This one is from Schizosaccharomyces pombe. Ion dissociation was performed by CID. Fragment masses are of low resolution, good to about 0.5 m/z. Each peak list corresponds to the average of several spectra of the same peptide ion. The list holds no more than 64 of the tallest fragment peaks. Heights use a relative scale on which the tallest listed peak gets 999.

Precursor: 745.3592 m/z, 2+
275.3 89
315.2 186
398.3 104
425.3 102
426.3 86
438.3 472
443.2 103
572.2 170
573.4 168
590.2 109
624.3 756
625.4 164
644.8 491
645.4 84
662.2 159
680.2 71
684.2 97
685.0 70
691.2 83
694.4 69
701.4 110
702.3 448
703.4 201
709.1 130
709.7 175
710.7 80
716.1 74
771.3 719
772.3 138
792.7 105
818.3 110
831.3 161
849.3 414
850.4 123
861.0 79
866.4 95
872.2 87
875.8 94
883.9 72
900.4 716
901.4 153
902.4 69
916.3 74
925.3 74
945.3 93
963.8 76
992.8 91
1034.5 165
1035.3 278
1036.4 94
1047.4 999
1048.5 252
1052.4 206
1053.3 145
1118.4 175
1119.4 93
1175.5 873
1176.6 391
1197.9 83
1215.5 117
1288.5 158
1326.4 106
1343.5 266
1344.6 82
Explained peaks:
mz,ion
1047.4,y_7
1175.5,y_9
624.3,y_4
771.3,y_5
900.4,y_6
644.8,y_10++
438.3,y_3
702.3,b_7-NH3
849.3,b_8-NH3
1176.6,y_9 isotope
1035.3,b_9-NH3
1343.5,b_11
1048.5,y_7 isotope
1052.4,b_9
703.4,b_7-NH3 isotope
315.2,b_3
1118.4,y_8
572.2,b_6-H2O
1034.5,b_9-H2O
625.4,y_4 isotope
1288.5,y_10
901.4,y_6 isotope
1053.3,b_9 isotope
772.3,y_5 isotope
850.4,b_8-NH3 isotope
1215.5,b_10
590.2,b_6
1326.4,b_11-NH3
443.2,b_5
425.3,b_5-H2O
866.4,b_8
1036.4,b_9-NH3 isotope
1119.4,y_8 isotope
275.3,y_2
1344.6,b_11 isotope
Proposed peptide: NSLGAFEFWYQK
Assignment confidence: 99%
Next best: none found
Formula: C72H96N16O19
Explained intensity: 78%
Bond coverage: 10 of 11
Source protein: CBP3-like protein (cbp3, Q9USK6)
Position in protein: 118-129